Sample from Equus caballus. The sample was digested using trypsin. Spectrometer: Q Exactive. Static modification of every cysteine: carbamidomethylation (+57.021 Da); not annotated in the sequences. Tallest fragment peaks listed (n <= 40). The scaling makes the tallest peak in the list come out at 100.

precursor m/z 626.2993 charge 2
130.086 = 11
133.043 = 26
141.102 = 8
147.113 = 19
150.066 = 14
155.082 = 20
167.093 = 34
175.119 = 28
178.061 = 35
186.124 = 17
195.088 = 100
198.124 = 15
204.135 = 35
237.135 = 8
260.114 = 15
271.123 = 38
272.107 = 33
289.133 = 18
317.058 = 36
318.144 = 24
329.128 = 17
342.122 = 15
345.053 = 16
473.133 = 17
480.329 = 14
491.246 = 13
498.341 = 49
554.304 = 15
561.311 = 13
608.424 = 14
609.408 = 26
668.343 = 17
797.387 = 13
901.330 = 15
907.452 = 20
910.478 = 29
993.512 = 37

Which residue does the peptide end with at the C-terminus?
R (arginine).

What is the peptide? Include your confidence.
1. GHM(ox)LENHIER (0.99)

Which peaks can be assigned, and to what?
175.119 (y1); 554.304 (y4); 668.343 (y5); 797.387 (y6); 910.478 (y7); 195.088 (b2); 342.122 (b3); 993.512 (y8-CH4SO); 167.093 (a2)

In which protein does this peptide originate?
Inter-alpha-trypsin inhibitor heavy chain H1 (ITIH1, A0A9L0S1S1), residues 554 to 563.

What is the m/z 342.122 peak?
That peak, m/z 342.122, is b3: the first 3 residues (GHM), charge 1+.

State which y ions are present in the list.
y1, y4, y5, y6 and y7.